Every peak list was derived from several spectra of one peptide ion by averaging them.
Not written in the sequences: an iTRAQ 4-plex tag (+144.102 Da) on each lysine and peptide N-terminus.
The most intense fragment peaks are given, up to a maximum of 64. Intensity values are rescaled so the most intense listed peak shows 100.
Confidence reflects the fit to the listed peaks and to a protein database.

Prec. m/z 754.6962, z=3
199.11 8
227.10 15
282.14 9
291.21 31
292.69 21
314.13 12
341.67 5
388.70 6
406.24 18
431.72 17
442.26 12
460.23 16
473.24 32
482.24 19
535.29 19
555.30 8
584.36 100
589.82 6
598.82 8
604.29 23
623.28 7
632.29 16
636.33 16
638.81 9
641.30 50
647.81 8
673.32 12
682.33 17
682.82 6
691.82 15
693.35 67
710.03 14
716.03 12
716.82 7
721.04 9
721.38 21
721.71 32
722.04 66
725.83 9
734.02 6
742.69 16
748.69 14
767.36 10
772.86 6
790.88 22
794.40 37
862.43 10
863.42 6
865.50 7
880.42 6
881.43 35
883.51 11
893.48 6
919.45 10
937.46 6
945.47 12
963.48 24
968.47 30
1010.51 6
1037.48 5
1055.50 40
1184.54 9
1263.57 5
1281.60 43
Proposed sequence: SRLT[+79.9663]PTTPESSSTGTEDK
Est. probability: 0.55
Close rivals: S[+79.9663]RLTPTTPESSSTGTEDK 0.45
Taxon: Mus musculus
Fragment ions for the leading candidate:
  291.21 y1
  406.24 y2
  535.29 y3
  636.33 y4
  693.35 y5
  794.40 y6
  881.43 y7
  968.47 y8
  1055.50 y9
  1184.54 y10
  1281.60 y11
  641.30 y11++
  691.82 y12++
  790.88 y14++
  341.67 b4++
  604.29 b9++
  647.81 b10++
  388.70 y6-H2O++
  1263.57 y11-H2O
  632.29 y11-H2O++
  584.36 b4-H3PO4
  292.69 b4-H3PO4++
  862.43 b6-H2O
  863.42 b6-NH3
  431.72 b6-H2O++
  883.51 b7-H3PO4
  963.48 b7-H2O
  442.26 b7-H3PO4++
  482.24 b7-H2O++
  555.30 b9-H3PO4++
  598.82 b10-H3PO4++
  638.81 b10-H2O++
  682.82 b11-NH3++
  725.83 b12-H2O++
  722.04 precursor-H3PO4+++
  748.69 precursor-H2O+++
  199.11 int. PT
  227.10 int. PE
  314.13 int. PES

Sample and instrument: Species of origin: Mus musculus. Fragmentation mode: HCD.